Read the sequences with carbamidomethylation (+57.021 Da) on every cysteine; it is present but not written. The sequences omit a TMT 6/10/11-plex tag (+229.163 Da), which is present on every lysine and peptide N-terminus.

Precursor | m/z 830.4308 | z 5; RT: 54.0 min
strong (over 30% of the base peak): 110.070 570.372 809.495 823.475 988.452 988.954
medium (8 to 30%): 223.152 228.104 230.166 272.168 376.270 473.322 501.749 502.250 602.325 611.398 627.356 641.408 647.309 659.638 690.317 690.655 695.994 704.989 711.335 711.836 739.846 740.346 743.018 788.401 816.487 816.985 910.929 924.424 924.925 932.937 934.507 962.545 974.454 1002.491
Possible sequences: {"GSIDREDGSFQGPTGNQHIYQPVGKPDPAAPPK": 0.90}
Precursor error: -12.5 ppm
Matched intensity: 77%
Backbone bonds with an ion: 14 of 32
Protein's organism: Mus musculus
Residues whose order the peaks leave open: G1-D4, R5-D7, G8-F10, P13-N16, I19-Q21, P22-D27, P28-A29
Fragment assignments:
- imm. H, 110.07
- whole tag, 230.17
- y1, 376.27
- y2, 473.32
- b7^2, 501.75
- y3, 570.37
- b4, 602.33
- internal PVGK, 611.40
- internal GKPD, 627.36
- y4, 641.41
- b10^2, 647.31
- b18^3, 704.99
- b11^2, 711.34
- b11^2 iso1, 711.84
- b12^2, 739.85
- b12^2 iso1, 740.35
- y6, 809.50
- y12^2, 816.49
- y12^2 iso1, 816.99
- internal PVGKPD, 823.48
- b16^2, 924.42
- b16^2 iso1, 924.93
- b17^2, 988.45
- b17^2 iso1, 988.95
- b7, 1002.49

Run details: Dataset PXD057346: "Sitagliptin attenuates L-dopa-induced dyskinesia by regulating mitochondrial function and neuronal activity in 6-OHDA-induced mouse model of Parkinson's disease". Taxon: Mus musculus. The digesting enzyme was trypsin. Tandem mass spectra were obtained on Orbitrap Exploris 240 by means of HCD fragmentation.